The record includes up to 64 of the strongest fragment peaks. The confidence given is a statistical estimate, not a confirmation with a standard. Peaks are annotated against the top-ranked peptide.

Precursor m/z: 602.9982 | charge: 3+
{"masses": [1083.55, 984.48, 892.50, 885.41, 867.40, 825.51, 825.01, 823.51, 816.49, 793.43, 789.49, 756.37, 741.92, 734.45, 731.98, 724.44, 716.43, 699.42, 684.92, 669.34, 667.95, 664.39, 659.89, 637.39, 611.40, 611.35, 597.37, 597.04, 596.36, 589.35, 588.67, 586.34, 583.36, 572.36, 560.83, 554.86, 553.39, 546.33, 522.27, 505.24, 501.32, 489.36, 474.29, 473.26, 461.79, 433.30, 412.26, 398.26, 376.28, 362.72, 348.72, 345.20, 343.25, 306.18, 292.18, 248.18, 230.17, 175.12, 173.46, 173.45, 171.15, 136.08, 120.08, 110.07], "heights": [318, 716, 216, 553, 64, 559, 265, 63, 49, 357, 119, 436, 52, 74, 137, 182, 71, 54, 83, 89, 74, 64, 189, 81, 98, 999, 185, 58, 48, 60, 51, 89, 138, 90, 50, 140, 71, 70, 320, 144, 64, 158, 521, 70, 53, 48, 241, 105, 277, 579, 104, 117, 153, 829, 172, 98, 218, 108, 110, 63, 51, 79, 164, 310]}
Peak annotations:
immonium H: 110.07
immonium F: 120.08
immonium Y: 136.08
y1: 175.12
intact tag: 230.17
b3^2: 306.18
b1: 343.25
b4^2: 362.72
b5^2: 412.26
b6^2: 461.79
b2: 474.29
y4-17: 505.24
y4: 522.27
b8-18^2: 560.83
a3: 583.36
b3: 611.35
y5: 669.34
b4: 724.44
y6: 756.37
b5: 823.51
y7-18: 867.40
y7: 885.41
y8: 984.48
y9: 1083.55
Top candidate: [+229.1629]-LMHLVVESFPSYR (high)
Calculated mass: 1805.9701 Da
Precursor mass error: +1.5 ppm
Intensity explained: 60%
Order not fixed by the main ion series: P10-Y12

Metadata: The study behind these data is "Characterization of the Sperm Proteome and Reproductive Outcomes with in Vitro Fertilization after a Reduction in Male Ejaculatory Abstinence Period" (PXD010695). Species sampled: Homo sapiens. Sample details: material: sperm from semen; clinical group: normal. The peptides come from proteins digested with trypsin. Acquired on Orbitrap Fusion with HCD.